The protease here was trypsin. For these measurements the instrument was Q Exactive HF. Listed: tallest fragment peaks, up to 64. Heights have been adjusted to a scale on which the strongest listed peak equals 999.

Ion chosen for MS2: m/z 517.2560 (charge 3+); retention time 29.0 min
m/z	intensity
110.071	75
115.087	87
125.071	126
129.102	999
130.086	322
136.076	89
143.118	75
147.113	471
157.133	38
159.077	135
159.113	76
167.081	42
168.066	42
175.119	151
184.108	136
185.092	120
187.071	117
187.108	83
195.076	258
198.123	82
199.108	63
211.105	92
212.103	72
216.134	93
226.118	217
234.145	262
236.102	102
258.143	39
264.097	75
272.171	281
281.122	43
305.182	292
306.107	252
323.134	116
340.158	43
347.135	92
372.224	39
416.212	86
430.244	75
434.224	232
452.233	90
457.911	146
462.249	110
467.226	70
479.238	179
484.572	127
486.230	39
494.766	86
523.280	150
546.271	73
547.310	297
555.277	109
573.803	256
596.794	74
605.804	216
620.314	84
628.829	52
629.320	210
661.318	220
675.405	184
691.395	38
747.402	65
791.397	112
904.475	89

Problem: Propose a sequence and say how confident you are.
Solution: NPQTGETM[+15.9949]KIEASK
Estimated confidence: firm

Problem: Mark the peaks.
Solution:
| m/z | ion |
|---|---|
| 129.102 | y1-H2O+ |
| 130.086 | y1-NH3+ |
| 147.113 | y1+ |
| 184.108 | a2+ |
| 195.076 | b2-NH3+ |
| 212.103 | b2+ |
| 216.134 | y2-H2O+ |
| 234.145 | y2+ |
| 305.182 | y3+ |
| 323.134 | b3-NH3+ |
| 340.158 | b3+ |
| 416.212 | y4-H2O+ |
| 430.244 | y8-CH4SO++ |
| 434.224 | y4+ |
| 462.249 | y8++ |
| 479.238 | y13+++ |
| 523.280 | y10-CH4SO++ |
| 546.271 | y10-H2O++ |
| 547.310 | y5+ |
| 555.277 | y10++ |
| 573.803 | y11-CH4SO++ |
| 596.794 | y11-H2O++ |
| 605.804 | y11++ |
| 661.318 | y12-NH3++ |
| 675.405 | y6+ |